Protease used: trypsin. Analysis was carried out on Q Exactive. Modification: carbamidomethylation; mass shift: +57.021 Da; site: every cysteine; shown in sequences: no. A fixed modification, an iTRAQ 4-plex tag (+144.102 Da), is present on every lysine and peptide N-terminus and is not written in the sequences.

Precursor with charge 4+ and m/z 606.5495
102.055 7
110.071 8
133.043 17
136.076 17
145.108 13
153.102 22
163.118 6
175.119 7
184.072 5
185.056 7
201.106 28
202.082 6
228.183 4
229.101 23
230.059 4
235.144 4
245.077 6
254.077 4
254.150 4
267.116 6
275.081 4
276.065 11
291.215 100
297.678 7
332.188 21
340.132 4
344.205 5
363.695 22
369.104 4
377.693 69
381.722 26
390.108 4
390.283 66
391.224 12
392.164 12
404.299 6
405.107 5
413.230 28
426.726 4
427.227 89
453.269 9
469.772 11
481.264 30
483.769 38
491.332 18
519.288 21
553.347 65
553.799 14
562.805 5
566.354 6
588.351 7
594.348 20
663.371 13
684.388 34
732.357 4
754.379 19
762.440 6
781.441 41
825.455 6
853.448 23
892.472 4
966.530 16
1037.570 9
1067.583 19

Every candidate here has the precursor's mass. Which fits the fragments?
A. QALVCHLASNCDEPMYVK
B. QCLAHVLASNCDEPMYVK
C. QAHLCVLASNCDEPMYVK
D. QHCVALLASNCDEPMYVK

The peptide is QAHLCVLASNCDEPMYVK (C). b and y ions matched in the spectrum: 14 for A, 15 for B, 19 for C and 13 for D.

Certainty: 99%
Peak labels:
E immonium	102.055
H immonium	110.071
C(cam) immonium	133.043
Y immonium	136.076
whole tag	145.108
internal-SN-H2O	184.072
internal-PM-CO	201.106
internal-SN	202.082
internal-PM	229.101
internal-DE	245.077
internal-NC	275.081
internal-CD	276.065
y1	291.215
b4^2+	297.678
b2	344.205
b5^2+	377.693
internal-NCD	390.108
y2	390.283
y5^2+	391.224
internal-PMY	392.164
internal-CDE	405.107
b6^2+	427.227
a3	453.269
b3	481.264
b7^2+	483.769
b8^2+	519.288
y3	553.347
b9-H2O^2+	553.799
b9^2+	562.805
a4	566.354
b4	594.348
y4	684.388
b5	754.379
y5	781.441
a6	825.455
b6	853.448
y6-H2O	892.472
b7	966.530
b8	1037.570